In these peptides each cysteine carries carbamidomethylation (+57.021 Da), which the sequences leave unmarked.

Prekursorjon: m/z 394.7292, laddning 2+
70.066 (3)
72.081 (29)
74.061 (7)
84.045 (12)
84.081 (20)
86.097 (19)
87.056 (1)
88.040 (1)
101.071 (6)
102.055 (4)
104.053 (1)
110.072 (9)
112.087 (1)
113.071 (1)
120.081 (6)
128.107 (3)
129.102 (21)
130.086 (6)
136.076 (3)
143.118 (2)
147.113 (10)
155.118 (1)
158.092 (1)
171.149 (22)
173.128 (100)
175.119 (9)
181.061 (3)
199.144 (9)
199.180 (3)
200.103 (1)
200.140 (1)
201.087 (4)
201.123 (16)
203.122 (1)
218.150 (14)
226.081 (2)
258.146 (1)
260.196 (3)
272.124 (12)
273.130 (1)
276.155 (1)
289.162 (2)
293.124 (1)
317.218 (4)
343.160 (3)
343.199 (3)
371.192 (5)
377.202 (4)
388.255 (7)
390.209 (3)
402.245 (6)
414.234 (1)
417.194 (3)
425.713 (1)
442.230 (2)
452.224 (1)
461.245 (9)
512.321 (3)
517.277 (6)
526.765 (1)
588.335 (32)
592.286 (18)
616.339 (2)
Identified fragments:
173.128 → a2
588.335 → y6
72.081 → imm V
129.102 → y1-18
84.081 → imm K-17
201.123 → b2
218.150 → y2
84.045 → imm E-18
272.124 → internal AEA
147.113 → y1
74.061 → a1
388.255 → y4
130.086 → y1-17
371.192 → internal VAEA
102.055 → imm E
201.087 → internal AE
317.218 → y3
200.140 → y2-18
ID: TVAEAVAK
P(correct): 99%
Could also be: n/a
Molecular formula: C34H61N9O12
Precursor error: -0.2 ppm
Order not shown by the fragments: T1-V2, A3-E4

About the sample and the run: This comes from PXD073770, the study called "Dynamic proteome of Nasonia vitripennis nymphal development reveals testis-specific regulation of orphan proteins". The origin of the sample is Nasonia vitripennis. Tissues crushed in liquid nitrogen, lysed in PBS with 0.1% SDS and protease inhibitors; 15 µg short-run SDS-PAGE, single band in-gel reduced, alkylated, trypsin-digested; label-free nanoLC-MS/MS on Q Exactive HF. Protein cleavage by trypsin. Data were collected on Q Exactive HF.